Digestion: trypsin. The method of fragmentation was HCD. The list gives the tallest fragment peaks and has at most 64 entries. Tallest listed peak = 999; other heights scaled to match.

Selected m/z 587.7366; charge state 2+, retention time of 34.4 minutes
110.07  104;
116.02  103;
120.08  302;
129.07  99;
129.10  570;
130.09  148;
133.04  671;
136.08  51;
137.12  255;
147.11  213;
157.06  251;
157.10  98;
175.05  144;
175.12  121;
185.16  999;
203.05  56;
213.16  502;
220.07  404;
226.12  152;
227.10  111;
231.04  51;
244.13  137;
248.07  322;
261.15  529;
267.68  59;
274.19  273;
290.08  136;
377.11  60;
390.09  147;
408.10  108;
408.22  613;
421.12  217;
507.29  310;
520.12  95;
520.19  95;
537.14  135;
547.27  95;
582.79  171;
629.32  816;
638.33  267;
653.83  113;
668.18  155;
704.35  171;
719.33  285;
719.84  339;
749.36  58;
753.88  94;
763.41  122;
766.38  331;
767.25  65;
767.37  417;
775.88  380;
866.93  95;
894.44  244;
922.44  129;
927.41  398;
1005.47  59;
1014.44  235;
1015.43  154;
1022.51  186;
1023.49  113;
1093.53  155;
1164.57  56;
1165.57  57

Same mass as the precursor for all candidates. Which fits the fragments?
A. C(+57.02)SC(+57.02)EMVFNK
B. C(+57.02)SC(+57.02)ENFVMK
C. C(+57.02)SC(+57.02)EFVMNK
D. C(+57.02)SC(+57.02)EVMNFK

Option A.

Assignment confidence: 0.99
Fragment matches:
imm F	120.08
y1-H2O	129.10
y1-NH3	130.09
a1	133.04
y1	147.11
a2	220.07
y2-NH3	244.13
b2	248.07
y2	261.15
SC(+57.02)E internal	377.11
b3-H2O	390.09
b3	408.10
y3	408.22
C(+57.02)EM internal	421.12
y4	507.29
C(+57.02)EMV internal	520.19
b4	537.14
y5	638.33
b5	668.18
y6-H2O	749.36
b6	767.25
y6	767.37
y7	927.41
y8	1014.44